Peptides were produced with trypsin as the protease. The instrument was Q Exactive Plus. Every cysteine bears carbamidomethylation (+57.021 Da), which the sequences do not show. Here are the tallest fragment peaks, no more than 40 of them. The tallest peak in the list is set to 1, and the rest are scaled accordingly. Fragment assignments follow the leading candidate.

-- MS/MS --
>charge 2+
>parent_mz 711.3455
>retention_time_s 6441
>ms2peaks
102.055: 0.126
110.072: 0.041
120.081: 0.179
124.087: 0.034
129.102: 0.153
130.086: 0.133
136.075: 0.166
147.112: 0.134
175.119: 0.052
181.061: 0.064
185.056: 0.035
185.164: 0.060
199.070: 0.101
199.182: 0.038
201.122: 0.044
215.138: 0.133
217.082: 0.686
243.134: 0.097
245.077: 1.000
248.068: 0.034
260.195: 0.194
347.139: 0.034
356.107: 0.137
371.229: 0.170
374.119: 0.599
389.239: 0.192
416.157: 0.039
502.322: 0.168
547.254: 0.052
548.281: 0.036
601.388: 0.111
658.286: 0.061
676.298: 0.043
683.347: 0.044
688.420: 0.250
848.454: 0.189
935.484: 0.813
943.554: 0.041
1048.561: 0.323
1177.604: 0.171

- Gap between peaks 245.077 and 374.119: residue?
  The peaks are 129.042 apart, matching glutamate (E) with residue mass 129.043.

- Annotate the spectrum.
  147.112 y(1), 260.195 y(2), 389.239 y(3), 502.322 y(4), 601.388 y(5), 688.420 y(6), 848.454 y(7), 935.484 y(8), 1048.561 y(9), 1177.604 y(10), 245.077 b(2), 374.119 b(3), 129.102 y(1)-H2O, 130.086 y(1)-NH3, 371.229 y(3)-H2O, 356.107 b(3)-H2O, 217.082 a(2), 201.122 internal LS, 215.138 internal EL-CO, 243.134 internal EL, 248.068 internal SC, 347.139 internal CSV, 102.055 immonium E

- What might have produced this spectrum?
  1. DEELSCSVLELK (99%)

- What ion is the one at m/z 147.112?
  The peak at m/z 147.112 belongs to y(1), i.e. the last residue (K), charge 1+.

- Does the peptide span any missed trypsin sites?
  No missed sites.

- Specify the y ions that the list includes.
  y1, y2, y3, y4, y5, y6, y7, y8, y9 and y10.